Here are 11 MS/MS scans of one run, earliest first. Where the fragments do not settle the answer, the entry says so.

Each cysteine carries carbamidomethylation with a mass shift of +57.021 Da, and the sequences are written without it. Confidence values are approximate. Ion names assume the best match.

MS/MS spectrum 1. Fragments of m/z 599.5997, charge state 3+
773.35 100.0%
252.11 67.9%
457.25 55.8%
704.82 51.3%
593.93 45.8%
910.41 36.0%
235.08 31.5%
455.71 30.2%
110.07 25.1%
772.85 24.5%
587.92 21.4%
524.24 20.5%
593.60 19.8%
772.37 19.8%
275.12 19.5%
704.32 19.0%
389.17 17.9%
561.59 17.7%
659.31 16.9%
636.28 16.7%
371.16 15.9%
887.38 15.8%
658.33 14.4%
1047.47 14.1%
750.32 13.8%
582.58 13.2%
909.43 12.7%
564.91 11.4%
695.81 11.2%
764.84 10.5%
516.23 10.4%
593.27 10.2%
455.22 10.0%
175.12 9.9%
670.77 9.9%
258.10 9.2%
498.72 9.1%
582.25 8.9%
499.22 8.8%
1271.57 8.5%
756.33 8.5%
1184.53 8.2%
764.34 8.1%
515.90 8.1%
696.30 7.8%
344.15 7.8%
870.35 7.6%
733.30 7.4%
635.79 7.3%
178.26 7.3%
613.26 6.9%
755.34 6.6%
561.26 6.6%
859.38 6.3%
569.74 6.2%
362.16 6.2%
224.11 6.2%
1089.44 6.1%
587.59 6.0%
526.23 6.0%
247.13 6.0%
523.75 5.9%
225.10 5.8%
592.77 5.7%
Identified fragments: 175.12 [y1], 457.25 [y4], 659.31 [y6], 773.35 [y7], 910.41 [y8], 455.71 [y8²⁺], 1047.47 [y9], 524.24 [y9²⁺], 1184.53 [y10], 592.77 [y10²⁺], 1271.57 [y11], 636.28 [y11²⁺], 704.82 [y12²⁺], 515.90 [y13³⁺], 561.59 [y14³⁺], 252.11 [b2], 389.17 [b3], 526.23 [b4], 613.26 [b5], 750.32 [b6], 887.38 [b7], 569.74 [b9²⁺], 670.77 [b11²⁺], 755.34 [y7-H2O], 756.33 [y7-NH3], 695.81 [y12-H2O²⁺], 696.30 [y12-NH3²⁺], 764.34 [y13-H2O²⁺], 235.08 [b2-NH3], 371.16 [b3-H2O], 733.30 [b6-NH3], 870.35 [b7-NH3], 224.11 [a2], 859.38 [a7], 593.60 [prec-H2O³⁺], 593.93 [prec-NH3³⁺], 225.10 [internal HS], 247.13 [internal HH-CO], 275.12 [internal HH], 344.15 [internal HHS-H2O], 362.16 [internal HHS], 499.22 [internal HHHS], 110.07 [immonium H], 516.23 [y13³⁺ M+1], 764.84 [y13-H2O²⁺ M+1]
Putative IDs:
#1 NHHHSHHHNSN[+0.9840]GPQR, probability 98%
Precursor mass error: +1.4 ppm

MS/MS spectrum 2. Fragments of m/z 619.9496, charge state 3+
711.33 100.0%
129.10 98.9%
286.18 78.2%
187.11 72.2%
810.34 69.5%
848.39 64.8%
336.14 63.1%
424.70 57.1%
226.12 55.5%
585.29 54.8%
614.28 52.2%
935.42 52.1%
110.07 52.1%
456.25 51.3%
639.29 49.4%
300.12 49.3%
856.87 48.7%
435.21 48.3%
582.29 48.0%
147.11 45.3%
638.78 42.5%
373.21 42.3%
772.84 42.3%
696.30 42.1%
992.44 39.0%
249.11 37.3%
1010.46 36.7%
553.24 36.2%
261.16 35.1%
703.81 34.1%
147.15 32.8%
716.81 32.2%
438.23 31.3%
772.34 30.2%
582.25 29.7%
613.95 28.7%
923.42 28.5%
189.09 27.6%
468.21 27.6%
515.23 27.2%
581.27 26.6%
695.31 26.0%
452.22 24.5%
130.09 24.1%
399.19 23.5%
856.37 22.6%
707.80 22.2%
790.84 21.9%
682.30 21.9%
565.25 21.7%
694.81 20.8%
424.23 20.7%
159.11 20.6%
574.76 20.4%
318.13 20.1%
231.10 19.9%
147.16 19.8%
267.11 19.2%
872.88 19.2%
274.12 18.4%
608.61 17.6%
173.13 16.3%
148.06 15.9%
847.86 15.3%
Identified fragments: 147.11 [y1], 261.16 [y2], 582.29 [y5], 711.33 [y6], 848.39 [y7], 424.70 [y7²⁺], 935.42 [y8], 468.21 [y8²⁺], 639.29 [y11²⁺], 703.81 [y12²⁺], 772.34 [y13²⁺], 515.23 [y13³⁺], 553.24 [y14³⁺], 872.88 [y15²⁺], 452.22 [b4], 581.27 [b5], 696.30 [b6], 810.34 [b7], 923.42 [b8], 1010.46 [b9], 638.78 [b11²⁺], 682.30 [b12²⁺], 856.37 [b15²⁺], 129.10 [y1-H2O], 130.09 [y1-NH3], 694.81 [y12-H2O²⁺], 992.44 [b9-H2O], 716.81 [b13-H2O²⁺], 790.84 [b14-NH3²⁺], 847.86 [b15-NH3²⁺], 173.13 [a2], 424.23 [a4], 613.95 [prec-H2O³⁺], 614.28 [prec-NH3³⁺], 267.11 [internal HE], 110.07 [immonium H], 695.31 [y12-H2O²⁺ M+1], 772.84 [y13²⁺ M+1]
Putative IDs:
#1 LSNHEN[+0.9840]NLSHESSFNK, probability 60%
#2 LSNHENN[+0.9840]LSHESSFNK, probability 35%

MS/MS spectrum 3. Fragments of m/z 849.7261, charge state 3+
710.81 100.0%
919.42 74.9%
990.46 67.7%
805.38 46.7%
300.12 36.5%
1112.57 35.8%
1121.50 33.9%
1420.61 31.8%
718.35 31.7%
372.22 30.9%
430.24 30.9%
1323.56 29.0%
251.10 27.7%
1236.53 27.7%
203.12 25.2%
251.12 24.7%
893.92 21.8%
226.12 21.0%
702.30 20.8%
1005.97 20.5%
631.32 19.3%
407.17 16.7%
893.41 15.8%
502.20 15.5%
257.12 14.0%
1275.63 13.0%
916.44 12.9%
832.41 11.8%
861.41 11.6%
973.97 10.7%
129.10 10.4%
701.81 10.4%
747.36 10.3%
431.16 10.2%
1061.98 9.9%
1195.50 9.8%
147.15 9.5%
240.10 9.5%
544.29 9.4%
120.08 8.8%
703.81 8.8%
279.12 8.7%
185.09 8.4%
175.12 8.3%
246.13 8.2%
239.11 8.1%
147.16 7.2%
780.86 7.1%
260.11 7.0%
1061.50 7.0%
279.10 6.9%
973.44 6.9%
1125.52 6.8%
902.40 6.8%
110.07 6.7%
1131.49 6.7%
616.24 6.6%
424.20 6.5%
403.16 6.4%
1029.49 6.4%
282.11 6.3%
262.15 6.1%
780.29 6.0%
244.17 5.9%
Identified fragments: 372.22 [y3], 916.44 [y8], 1112.57 [y10], 1275.63 [y11], 893.41 [y15²⁺], 1005.97 [y17²⁺], 279.12 [b2], 407.17 [b3], 129.10 [y1-H2O], 861.41 [y15-CH4SO²⁺], 973.97 [y17-CH4SO²⁺], 1061.50 [y18-NH3²⁺], 1125.52 [y19-NH3²⁺], 251.12 [a2], 110.07 [immonium H], 120.08 [immonium F], 893.92 [y15²⁺ M+1]
Putative IDs:
#1 FMQQPQPEHM[+15.9949]YPVNQSNTPQK selected as M+2, probability 90%

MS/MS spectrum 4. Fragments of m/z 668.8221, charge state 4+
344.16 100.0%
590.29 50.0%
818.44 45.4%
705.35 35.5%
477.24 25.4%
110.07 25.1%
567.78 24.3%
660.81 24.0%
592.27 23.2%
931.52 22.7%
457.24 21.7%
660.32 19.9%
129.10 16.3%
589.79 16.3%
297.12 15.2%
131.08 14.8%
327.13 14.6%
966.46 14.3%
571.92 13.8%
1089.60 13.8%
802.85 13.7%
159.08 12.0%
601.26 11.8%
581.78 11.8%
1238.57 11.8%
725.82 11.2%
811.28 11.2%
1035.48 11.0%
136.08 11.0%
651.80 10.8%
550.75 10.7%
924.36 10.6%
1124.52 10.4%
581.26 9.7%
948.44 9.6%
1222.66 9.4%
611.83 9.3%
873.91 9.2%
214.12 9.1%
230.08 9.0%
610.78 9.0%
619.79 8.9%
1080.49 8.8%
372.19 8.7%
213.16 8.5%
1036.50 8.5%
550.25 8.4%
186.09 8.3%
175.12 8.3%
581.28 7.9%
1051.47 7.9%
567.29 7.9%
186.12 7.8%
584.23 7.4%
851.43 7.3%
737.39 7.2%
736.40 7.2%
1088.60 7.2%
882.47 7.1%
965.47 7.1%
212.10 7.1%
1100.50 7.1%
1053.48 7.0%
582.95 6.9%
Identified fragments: 175.12 [y1], 477.24 [y5], 592.27 [y6], 705.35 [y7], 818.44 [y8], 931.52 [y9], 1222.66 [y12], 611.83 [y12²⁺], 725.82 [b13²⁺], 802.85 [b15²⁺], 581.26 [b16³⁺], 110.07 [immonium H]
Putative IDs:
#1 STVNHTNHSDDELPGHLLLDSGASR, probability 90%
Precursor mass error: +0.2 ppm

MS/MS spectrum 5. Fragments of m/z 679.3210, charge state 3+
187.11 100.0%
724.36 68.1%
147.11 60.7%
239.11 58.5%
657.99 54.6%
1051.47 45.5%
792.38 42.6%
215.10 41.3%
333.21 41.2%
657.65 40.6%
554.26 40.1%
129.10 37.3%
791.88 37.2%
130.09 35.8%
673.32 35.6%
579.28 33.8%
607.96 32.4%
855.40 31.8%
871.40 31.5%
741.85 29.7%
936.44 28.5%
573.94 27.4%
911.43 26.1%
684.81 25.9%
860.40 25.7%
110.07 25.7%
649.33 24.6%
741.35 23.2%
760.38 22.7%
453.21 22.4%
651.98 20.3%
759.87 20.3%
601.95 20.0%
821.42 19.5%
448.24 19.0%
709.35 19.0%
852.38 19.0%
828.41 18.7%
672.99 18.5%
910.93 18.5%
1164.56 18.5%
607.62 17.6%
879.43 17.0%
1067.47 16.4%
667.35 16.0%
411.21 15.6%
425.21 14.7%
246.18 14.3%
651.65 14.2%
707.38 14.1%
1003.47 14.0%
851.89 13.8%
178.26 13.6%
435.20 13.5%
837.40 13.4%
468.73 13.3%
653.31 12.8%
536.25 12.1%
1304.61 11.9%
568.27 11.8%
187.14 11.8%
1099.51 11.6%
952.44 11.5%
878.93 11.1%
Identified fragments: 147.11 [y1], 246.18 [y2], 333.21 [y3], 448.24 [y4], 579.28 [y5], 707.38 [y6], 821.42 [y7], 411.21 [y7²⁺], 936.44 [y8], 468.73 [y8²⁺], 1051.47 [y9], 1164.56 [y10], 684.81 [y12²⁺], 741.35 [y13²⁺], 791.88 [y14²⁺], 860.40 [y15²⁺], 573.94 [y15³⁺], 910.93 [y16²⁺], 607.62 [y16³⁺], 215.10 [b2], 453.21 [b4], 554.26 [b5], 667.35 [b6], 724.36 [b7], 871.40 [b8], 1099.51 [b10], 129.10 [y1-H2O], 130.09 [y1-NH3], 1304.61 [y12-CH4SO], 709.35 [y13-CH4SO²⁺], 759.87 [y14-CH4SO²⁺], 828.41 [y15-CH4SO²⁺], 878.93 [y16-CH4SO²⁺], 435.20 [b4-H2O], 536.25 [b5-H2O], 649.33 [b6-H2O], 187.11 [a2], 425.21 [a4], 657.65 [prec-CH4SO³⁺], 672.99 [prec-H2O³⁺], 673.32 [prec-NH3³⁺], 239.11 [internal TH], 110.07 [immonium H], 607.96 [y16³⁺ M+1], 657.99 [prec-CH4SO³⁺ M+1], 741.85 [y13²⁺ M+1], 760.38 [y14-CH4SO²⁺ M+1], 792.38 [y14²⁺ M+1], 879.43 [y16-CH4SO²⁺ M+1], 911.43 [y16²⁺ M+1]
Putative IDs:
#1 DVTHTLGM[+15.9949]LDDNKMDSVK selected as M+1, probability 99%

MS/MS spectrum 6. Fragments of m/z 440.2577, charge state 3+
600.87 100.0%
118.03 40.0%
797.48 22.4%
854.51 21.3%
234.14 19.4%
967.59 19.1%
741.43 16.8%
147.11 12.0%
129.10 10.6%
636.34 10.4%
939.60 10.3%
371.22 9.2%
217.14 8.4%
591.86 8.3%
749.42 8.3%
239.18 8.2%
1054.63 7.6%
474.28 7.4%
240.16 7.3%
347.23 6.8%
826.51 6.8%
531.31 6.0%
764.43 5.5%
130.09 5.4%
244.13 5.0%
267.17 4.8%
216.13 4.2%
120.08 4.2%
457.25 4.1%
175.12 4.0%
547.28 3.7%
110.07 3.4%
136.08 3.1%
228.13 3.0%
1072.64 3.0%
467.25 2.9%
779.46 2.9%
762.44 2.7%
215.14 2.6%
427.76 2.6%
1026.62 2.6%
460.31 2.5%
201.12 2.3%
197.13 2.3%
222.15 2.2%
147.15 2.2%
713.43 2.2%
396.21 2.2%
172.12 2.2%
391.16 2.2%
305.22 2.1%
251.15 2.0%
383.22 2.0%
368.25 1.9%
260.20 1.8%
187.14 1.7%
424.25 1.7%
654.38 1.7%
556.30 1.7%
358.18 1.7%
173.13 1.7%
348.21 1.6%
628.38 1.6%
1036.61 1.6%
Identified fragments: 147.11 [y1], 396.21 [y7²⁺], 741.43 [b7], 854.51 [b8], 967.59 [b9], 1054.63 [b10], 129.10 [y1-H2O], 130.09 [y1-NH3], 244.13 [y2-H2O], 1036.61 [b10-H2O], 826.51 [a8], 939.60 [a9]
Putative IDs:
#1 AINILSELISDK selected as M+3, probability 90%

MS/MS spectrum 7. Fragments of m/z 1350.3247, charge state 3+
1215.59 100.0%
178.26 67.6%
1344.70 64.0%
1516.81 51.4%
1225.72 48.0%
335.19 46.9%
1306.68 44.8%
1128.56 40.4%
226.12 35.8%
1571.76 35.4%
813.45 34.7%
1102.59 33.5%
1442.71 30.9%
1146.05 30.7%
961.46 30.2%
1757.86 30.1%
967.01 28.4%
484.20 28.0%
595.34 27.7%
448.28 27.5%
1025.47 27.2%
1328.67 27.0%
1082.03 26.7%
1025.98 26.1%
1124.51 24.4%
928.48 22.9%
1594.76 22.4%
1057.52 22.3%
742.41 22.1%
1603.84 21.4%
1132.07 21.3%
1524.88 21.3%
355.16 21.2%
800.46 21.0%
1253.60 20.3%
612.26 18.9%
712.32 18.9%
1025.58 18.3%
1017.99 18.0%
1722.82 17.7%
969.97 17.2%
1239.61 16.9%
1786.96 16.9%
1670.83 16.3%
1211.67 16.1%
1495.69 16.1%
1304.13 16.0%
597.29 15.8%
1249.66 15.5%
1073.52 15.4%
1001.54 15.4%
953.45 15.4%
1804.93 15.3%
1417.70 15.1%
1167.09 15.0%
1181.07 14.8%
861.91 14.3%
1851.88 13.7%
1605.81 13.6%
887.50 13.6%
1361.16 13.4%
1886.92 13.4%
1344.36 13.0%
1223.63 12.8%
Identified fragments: 335.19 [y3], 448.28 [y4], 595.34 [y5], 742.41 [y6], 813.45 [y7], 928.48 [y8], 1057.52 [y9], 1128.56 [y10], 1215.59 [y11], 1328.67 [y12], 1442.71 [y13], 1571.76 [y14], 1670.83 [y15], 1757.86 [y16], 226.12 [b3], 612.26 [b6], 1124.51 [b10], 1495.69 [b13], 1594.76 [b14], 1722.82 [b15], 861.91 [b15²⁺], 961.46 [b17²⁺], 1025.47 [b18²⁺], 1082.03 [b19²⁺], 1146.05 [b20²⁺], 1073.52 [b19-NH3²⁺], 1181.07 [b21-NH3²⁺], 355.16 [internal PQE], 484.20 [internal PQEE], 597.29 [internal PQEEI], 712.32 [internal PQEEID]
Putative IDs:
#1 GAPQEEIDFHKENVQQAQLQSVENLSAEDAFFISTK selected as M+1, probability 85%

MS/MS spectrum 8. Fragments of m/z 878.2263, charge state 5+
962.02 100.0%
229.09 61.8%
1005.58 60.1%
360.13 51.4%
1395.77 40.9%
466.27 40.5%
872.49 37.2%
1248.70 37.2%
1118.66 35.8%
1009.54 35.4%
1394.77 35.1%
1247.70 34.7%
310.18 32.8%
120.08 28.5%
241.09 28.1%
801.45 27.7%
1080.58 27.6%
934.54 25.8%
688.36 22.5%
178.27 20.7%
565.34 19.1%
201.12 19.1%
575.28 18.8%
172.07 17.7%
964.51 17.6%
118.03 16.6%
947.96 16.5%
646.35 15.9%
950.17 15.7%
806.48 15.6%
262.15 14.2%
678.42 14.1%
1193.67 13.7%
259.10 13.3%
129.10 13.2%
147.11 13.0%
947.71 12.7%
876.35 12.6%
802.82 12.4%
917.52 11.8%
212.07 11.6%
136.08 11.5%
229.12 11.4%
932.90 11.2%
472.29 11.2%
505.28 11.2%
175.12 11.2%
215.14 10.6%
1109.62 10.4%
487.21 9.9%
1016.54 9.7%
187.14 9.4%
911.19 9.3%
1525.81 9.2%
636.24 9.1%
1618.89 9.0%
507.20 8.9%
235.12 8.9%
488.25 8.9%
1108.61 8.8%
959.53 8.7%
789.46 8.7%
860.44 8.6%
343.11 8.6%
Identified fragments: 175.12 [y1], 262.15 [y2], 488.25 [y4], 575.28 [y5], 688.36 [y6], 801.45 [y7], 872.49 [y8], 1009.54 [y9], 505.28 [y9²⁺], 1080.58 [y10], 1193.67 [y11], 962.02 [y18²⁺], 950.17 [y26³⁺], 172.07 [b2], 259.10 [b3], 487.21 [b5], 241.09 [b3-H2O], 120.08 [immonium F]
Putative IDs:
#1 NGSLDLFDSEEDESPHAICPHIPAFIETAIAHAIISPESR selected as M+1, probability 90%

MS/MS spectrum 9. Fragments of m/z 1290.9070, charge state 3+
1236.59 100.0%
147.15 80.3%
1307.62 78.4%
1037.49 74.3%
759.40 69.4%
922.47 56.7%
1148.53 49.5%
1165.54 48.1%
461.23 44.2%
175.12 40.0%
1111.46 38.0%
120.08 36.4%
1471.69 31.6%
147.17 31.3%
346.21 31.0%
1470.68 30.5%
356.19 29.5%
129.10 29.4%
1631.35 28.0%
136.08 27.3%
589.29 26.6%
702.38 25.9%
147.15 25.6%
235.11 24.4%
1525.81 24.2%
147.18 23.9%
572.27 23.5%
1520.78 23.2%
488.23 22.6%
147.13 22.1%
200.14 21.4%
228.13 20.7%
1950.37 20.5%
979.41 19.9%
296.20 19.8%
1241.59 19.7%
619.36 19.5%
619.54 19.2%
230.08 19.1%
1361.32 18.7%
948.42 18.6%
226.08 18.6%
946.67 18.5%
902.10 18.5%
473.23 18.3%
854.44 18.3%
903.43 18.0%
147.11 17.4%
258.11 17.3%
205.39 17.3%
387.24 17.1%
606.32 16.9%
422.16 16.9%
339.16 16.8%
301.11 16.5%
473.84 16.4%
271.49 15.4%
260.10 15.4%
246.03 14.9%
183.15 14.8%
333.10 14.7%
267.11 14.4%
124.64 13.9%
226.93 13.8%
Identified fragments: 147.11 [y1], 346.21 [y3], 461.23 [y4], 589.29 [y5], 702.38 [y6], 759.40 [y7], 922.47 [y8], 1037.49 [y9], 1165.54 [y10], 1236.59 [y11], 1307.62 [y12], 1470.68 [y13], 228.13 [b2], 356.19 [b3], 572.27 [b5], 1111.46 [b9], 129.10 [y1-H2O], 1148.53 [y10-NH3], 339.16 [b3-NH3], 200.14 [a2], 230.08 [internal DN], 235.11 [internal SF], 258.11 [internal QE], 301.11 [internal NGE], 120.08 [immonium F], 136.08 [immonium Y], 1471.69 [y13 M+1]
Putative IDs:
#1 NLQESFDNYIEMELMNGENQYAAQDYGLQDAQK selected as M+1, probability 85%
#2 NLQESFDNYIEMELMN[+0.9840]GENQYAAQDYGLQDAQK, probability 10%

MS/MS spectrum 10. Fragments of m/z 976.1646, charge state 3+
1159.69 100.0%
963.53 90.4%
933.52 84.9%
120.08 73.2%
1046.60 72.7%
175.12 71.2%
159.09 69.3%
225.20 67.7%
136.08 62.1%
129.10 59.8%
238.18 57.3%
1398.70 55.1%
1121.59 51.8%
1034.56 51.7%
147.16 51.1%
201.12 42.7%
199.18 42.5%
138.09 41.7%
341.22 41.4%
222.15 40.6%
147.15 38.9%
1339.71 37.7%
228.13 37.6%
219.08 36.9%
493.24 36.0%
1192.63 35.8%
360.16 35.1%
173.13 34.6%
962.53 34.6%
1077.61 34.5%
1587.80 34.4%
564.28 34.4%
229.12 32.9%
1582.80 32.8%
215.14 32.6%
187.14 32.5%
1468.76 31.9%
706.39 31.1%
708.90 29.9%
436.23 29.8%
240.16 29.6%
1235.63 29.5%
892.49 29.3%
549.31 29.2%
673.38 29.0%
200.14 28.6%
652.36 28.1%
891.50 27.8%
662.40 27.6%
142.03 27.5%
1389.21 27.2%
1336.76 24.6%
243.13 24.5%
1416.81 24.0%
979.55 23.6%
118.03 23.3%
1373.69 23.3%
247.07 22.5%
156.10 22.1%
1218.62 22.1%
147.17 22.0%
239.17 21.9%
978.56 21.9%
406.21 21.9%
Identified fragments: 175.12 [y1], 436.23 [y3], 549.31 [y4], 662.40 [y5], 1077.61 [y9], 1192.63 [y10], 1339.71 [y11], 247.07 [b2], 360.16 [b3], 1218.62 [y21-NH3²⁺], 219.08 [a2], 120.08 [immonium F]
Putative IDs:
#1 DMLLTSQVQTNINQFDSSLQILFNR selected as M+1, probability 85%

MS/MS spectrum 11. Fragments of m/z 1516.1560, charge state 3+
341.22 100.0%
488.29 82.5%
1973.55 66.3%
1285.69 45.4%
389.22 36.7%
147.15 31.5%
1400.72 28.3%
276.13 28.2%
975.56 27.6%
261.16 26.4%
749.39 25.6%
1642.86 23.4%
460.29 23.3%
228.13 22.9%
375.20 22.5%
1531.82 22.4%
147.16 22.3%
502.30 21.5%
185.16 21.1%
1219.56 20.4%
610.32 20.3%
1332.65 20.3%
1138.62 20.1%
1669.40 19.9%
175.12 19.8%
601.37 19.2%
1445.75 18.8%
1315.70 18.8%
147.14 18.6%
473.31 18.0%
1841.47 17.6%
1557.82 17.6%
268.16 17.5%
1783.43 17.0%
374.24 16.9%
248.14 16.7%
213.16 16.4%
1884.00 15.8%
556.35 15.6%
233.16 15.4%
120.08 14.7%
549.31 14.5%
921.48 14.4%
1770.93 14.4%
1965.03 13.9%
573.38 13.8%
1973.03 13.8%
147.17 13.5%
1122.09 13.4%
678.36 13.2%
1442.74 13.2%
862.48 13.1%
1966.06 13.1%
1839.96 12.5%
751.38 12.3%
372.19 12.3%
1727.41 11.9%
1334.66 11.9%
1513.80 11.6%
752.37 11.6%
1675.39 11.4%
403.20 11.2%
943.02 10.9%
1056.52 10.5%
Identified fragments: 175.12 [y1], 549.31 [y4], 678.36 [y5], 749.39 [y6], 375.20 [y6²⁺], 862.48 [y7], 975.56 [y8], 1138.62 [y9], 1285.69 [y10], 1400.72 [y11], 1513.80 [y12], 1642.86 [y13], 1770.93 [y14], 1884.00 [y15], 1783.43 [y29²⁺], 1839.96 [y30²⁺], 1973.55 [y33²⁺], 213.16 [b2], 341.22 [b3], 488.29 [b4], 601.37 [b5], 1965.03 [y33-NH3²⁺], 185.16 [a2], 460.29 [a4], 573.38 [a5], 228.13 [internal VQ], 233.16 [internal FL-CO], 248.14 [internal QF-CO], 261.16 [internal FL], 268.16 [internal LPG], 276.13 [internal QF], 374.24 [internal FLL], 389.22 [internal QFL], 502.30 [internal IIQF], 120.08 [immonium F]
Putative IDs:
#1 IVQFLPGLIN[+0.9840]DQFGNYIIQFLLDIKELDFYLLAELFNR, probability 30%
#2 IVQFLPGLINDQFGN[+0.9840]YIIQFLLDIKELDFYLLAELFNR, probability 30%
#3 IVQFLPGLINDQFGNYIIQFLLDIKELDFYLLAELFNR selected as M+1, probability 15%
#4 IVQFLPGLINDQFGNYIIQ[+0.9840]FLLDIKELDFYLLAELFNR, probability 5%

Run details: The sample was obtained from Saccharomyces cerevisiae. Purified proteins crosslinked with BS3 (or EDC/NHS), resolved by SDS-PAGE, bands reduced, alkylated, digested with GluC plus trypsin or trypsin only; EASY-Spray 50 cm C18 nanoLC, Orbitrap Fusion Lumos, high/high MS and MS2 in Orbitrap. Recorded for this sample: material: recombinant full-length Sgo1 with condensin holo-complex; treatment: BS3 crosslinking; extract: gel band, GluC then trypsin digest. The digestion used trypsin. These spectra were measured on Orbitrap Fusion Lumos.